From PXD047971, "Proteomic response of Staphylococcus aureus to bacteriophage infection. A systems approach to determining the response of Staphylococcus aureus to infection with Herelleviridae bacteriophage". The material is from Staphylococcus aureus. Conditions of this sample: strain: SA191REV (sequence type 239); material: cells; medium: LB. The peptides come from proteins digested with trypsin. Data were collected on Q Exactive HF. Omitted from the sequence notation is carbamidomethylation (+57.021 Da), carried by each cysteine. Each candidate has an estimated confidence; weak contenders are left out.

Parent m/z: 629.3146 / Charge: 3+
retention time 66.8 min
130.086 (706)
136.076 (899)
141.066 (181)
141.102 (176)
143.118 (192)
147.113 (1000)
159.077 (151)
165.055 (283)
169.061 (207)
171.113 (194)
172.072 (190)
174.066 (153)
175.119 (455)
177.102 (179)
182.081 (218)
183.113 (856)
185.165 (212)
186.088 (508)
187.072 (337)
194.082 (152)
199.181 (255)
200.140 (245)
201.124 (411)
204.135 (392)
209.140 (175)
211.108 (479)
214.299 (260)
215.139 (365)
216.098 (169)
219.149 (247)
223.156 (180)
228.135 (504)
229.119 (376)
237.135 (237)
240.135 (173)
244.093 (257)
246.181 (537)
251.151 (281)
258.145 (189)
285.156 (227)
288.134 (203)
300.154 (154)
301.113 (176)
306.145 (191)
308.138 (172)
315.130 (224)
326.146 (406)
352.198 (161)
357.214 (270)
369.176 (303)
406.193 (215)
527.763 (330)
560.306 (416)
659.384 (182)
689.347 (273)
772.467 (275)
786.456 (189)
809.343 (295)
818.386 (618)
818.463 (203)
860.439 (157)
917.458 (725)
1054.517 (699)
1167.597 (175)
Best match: LNGEGFTLHVEEGQEVK
Probability: 0.99
Modified residues: none | Theoretical neutral mass: 1884.9218 Da | Backbone bonds with an ion: 10 of 16 | Protein match: PTS system glucose-specific EIICBA component (ptsG, Q99X32) | Protein positions: 611-627 | Species: Staphylococcus aureus | Neutral mass: 1884.922 Da
Peak annotations: 130.086 -> y_1-NH3, 147.113 -> y_1, 200.140 -> a_2, 211.108 -> b_2-NH3, 228.135 -> b_2, 244.093 -> int(GEG), 246.181 -> y_2, 285.156 -> b_3, 288.134 -> int(GFT-H2O), 301.113 -> int(NGE), 306.145 -> int(GFT), 315.130 -> int(EGQ), 352.198 -> int(TLH), 357.214 -> y_3-H2O, 527.763 -> y_9++, 560.306 -> y_5, 689.347 -> y_6, 818.386 -> y_7, 917.458 -> y_8, 1054.517 -> y_9, 1167.597 -> y_10